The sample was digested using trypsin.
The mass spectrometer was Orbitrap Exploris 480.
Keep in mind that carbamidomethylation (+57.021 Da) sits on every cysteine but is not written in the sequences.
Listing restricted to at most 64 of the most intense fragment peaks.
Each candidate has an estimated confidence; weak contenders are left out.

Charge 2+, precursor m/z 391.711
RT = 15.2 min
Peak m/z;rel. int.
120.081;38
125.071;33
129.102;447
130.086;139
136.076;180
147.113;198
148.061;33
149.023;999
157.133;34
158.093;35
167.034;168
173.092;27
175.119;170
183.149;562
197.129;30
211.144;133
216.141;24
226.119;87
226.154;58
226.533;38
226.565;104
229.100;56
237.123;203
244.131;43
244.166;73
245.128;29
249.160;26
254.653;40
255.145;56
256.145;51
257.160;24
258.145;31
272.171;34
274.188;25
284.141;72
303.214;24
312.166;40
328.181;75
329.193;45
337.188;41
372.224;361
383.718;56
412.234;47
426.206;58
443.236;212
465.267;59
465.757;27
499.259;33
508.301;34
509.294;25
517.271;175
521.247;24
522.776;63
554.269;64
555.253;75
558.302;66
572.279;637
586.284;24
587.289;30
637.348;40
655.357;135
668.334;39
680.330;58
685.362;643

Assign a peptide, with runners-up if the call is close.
{"PLENGPR": "99%"}

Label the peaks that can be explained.
158.09 y1-NH3, 175.12 y1, 183.15 a2, 211.14 b2, 255.15 y2-NH3, 272.17 y2, 312.17 y3-NH3, 329.19 y3, 426.21 y4-NH3, 443.24 y4, 554.27 y5-H2O, 555.25 y5-NH3, 572.28 y5, 668.33 y6-NH3, 685.36 y6

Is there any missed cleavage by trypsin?
It has none.

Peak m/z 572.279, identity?
m/z 572.279 is y5: the last 5 residues (ENGPR), charge 1+.

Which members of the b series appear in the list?
b2.

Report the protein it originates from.
DNA replication and repair protein RadC (Ferpe_0598, H9UB35), residues 2 to 8.